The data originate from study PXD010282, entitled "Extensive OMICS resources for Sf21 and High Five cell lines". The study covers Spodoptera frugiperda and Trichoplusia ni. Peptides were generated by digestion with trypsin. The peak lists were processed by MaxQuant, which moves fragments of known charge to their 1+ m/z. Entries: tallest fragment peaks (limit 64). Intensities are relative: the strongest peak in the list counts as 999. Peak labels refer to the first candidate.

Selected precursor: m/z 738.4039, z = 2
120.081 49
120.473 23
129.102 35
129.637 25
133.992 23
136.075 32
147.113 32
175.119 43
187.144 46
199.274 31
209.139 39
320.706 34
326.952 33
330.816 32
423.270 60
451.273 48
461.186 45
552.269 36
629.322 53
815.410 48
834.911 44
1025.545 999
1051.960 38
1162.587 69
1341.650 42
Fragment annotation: 175.119 is y1, 629.322 is y5, 815.410 is y6, 1025.545 is y8, 1162.587 is y9, 451.273 is b4, 187.144 is a2, 423.270 is a4
Top candidate: LTVHPLWPEIDR (confidence 90%)
Theoretical neutral mass: 1474.7932 Da; Mass error: -0.0 ppm; Share of listed intensity explained: 70%; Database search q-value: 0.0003; Precursor neutral mass: 1474.793 Da